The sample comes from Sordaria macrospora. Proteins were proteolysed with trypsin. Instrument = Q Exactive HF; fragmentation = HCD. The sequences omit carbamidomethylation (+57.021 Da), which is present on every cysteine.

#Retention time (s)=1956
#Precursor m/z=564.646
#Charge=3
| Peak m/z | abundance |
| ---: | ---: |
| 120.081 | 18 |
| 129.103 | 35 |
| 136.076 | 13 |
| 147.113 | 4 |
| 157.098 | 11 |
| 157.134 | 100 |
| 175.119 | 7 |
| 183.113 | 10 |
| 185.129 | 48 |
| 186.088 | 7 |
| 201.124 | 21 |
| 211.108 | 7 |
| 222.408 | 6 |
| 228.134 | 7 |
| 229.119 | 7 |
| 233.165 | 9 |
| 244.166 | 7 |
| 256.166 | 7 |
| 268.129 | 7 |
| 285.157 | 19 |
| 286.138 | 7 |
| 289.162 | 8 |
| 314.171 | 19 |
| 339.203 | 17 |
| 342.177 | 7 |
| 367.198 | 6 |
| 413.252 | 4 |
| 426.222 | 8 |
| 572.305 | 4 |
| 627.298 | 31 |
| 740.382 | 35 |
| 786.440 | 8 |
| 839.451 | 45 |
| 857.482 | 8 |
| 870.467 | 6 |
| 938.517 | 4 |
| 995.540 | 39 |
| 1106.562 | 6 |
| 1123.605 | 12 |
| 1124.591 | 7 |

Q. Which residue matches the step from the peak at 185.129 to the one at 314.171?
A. Difference 129.042, in line with glutamate (E) (residue mass 129.043).

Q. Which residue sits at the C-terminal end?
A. R, that is, arginine.

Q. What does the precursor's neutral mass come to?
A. With 1.00728 as the proton mass, (m/z − 1.00728) × 3 = 1690.916 Da.

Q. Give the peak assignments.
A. y1 +R (175.119); y3 +GG (289.162); y4 +H (426.222); y6 +SN (627.298); y7 +L (740.382); y8 +V (839.451); y9 +V (938.517); y10 +G (995.540); y11 +Q (1123.605); b2 +AI (185.129); b3 +E (314.171); a2 (157.134); int. VG-CO (129.103); int. VG (157.098); int. LS-H2O (183.113); int. QG (186.088); int. LS (201.124); int. EV-H2O (211.108); int. VQ (228.134); int. EV (229.119); int. VGV (256.166); int. EVG-H2O (268.129); int. GVQ (285.157); int. EVG (286.138); int. GVQG (342.177)

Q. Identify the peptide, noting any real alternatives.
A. AIEVGVQGVVLSNHGGR - almost certain, 99%

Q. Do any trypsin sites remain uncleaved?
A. Zero missed sites.